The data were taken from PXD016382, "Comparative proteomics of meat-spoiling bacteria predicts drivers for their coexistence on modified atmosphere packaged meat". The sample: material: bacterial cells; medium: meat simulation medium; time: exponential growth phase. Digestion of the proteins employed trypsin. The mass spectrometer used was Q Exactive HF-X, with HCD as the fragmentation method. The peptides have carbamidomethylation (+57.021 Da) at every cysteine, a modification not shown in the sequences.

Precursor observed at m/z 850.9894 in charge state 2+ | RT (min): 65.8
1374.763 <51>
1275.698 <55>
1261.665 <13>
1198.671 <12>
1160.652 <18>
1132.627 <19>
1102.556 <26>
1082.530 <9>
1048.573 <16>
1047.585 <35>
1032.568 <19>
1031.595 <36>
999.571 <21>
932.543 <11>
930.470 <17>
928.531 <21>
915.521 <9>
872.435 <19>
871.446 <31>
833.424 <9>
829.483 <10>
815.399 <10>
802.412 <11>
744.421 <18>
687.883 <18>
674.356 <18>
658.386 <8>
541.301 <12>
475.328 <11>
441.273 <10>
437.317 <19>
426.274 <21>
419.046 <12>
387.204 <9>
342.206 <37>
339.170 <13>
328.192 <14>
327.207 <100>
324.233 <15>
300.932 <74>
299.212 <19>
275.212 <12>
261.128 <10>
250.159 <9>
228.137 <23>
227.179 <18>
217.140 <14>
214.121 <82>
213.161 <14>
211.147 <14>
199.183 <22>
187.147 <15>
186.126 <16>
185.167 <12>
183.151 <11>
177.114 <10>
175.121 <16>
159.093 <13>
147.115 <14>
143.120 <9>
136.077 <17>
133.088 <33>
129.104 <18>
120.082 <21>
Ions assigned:
ion	m/z
y1-H2O+	129.104
y1+	147.115
a2+	186.126
b2+	214.121
y2+	275.212
a3+	299.212
b3+	327.207
int. IVD	328.192
b4+	426.274
int. IIVD	441.273
y4+	475.328
b5+	541.301
y12++	687.883
y13++	744.421
y8-NH3+	915.521
y8+	932.543
y9+	1047.585
y10+	1160.652
y11+	1275.698
y12+	1374.763
Top candidate: [Carbamyl]-GIIVDIDQTVESIKK
P(correct): 0.85
Other candidates: anything else [0.15]
Chemical formula: C74H129N19O26; Theoretical neutral mass: 1699.9356 Da; Precursor error: +16.8 ppm; Intensity explained: 41%; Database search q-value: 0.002; Source protein: Cell division protein FtsA (ftsA, A0AAW8RCV2); Protein's organism: Carnobacterium divergens; Neutral mass: 1699.964 Da; Stretches of unproven order: G1-I2, Q8-E11, S12-I13